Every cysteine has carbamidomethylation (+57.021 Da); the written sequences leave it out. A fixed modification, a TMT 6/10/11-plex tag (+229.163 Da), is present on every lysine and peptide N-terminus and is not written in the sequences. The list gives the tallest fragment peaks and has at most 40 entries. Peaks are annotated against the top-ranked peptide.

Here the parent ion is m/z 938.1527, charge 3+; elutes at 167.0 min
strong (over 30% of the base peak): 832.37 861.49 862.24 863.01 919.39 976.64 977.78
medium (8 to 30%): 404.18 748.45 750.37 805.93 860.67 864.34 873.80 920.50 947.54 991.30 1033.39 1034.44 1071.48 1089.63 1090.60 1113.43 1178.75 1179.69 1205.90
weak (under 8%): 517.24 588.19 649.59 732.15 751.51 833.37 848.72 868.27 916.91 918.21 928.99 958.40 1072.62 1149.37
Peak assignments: [(404.18, "y3+"), (517.24, "y4+"), (588.19, "y5+"), (832.37, "y7+"), (919.39, "y8+"), (1089.63, "y10+"), (1033.39, "y19++"), (649.59, "b4+"), (861.49, "b6+"), (1178.75, "b9+"), (805.93, "b13++"), (947.54, "b16++"), (991.30, "b17++"), (1113.43, "b19++"), (1071.48, "y10-H2O+"), (748.45, "b5+ or b12++"), (976.64, "y9+ or y18++"), (833.37, "y7+ isotope"), (920.50, "y8+ isotope"), (1072.62, "y10-H2O+ isotope"), (1179.69, "b9+ isotope")]
Match: GYAQVLPGYTTDDIIGSPFAITHF (prob. 0.99)
Mods: only the fixed ones | Calculated mass: 2811.4322 Da | Precursor mass error: +1.4 ppm | Share of listed intensity explained: 61% | Cleavages seen: 11 of 23 | From protein: Alpha amylase (PAPYR_4149, A0ABQ8UMR9) | Position in protein: 93-116 | Measured neutral mass: 2811.436 Da | Specificity: one end was not made by the enzyme

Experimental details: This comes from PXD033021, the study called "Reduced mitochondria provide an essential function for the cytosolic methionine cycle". The sample was obtained from Paratrimastix pyriformis. Sample conditions: material: cells; tmt channels: differential centrifugation subcellular fractions (LOPIT). Cleavage enzyme: trypsin. The measurements used Orbitrap Fusion as the mass spectrometer and CID for fragmentation. The fragment scans are low resolution (about ±0.5 m/z).